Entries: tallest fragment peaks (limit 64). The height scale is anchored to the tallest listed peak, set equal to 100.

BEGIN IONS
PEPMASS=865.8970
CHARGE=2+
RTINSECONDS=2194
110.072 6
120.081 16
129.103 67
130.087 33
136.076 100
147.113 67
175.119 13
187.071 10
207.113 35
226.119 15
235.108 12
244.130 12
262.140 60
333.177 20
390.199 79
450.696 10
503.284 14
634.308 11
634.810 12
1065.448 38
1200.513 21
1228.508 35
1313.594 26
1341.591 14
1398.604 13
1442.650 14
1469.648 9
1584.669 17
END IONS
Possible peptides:
1. AYNDMREANYIGADK 99%
Chemical formula: C73H111N21O26S
Theoretical neutral mass: 1729.7730 Da
Matched intensity: 91%
Precursor neutral mass: 1729.779 Da
Peak identities: y1 = 147.113, y2 = 262.140, y3 = 333.177, y4 = 390.199, y5 = 503.284, y11++ = 634.308, b2 = 235.108, b9 = 1065.448, b10 = 1228.508, b11 = 1341.591, b12 = 1398.604, b13 = 1469.648, b14 = 1584.669, y1-H2O = 129.103, y1-NH3 = 130.087, y2-H2O = 244.130, a2 = 207.113, a10 = 1200.513, a11 = 1313.594, internal-AD = 187.071, immonium Y = 136.076, y11++ isotope = 634.810

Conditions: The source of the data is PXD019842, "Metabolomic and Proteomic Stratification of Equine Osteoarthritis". Taxon: Equus caballus. Recorded for this sample: material: synovial fluid; extract: ProteoMiner depleted. Enzyme: trypsin. Which instrument? Q Exactive.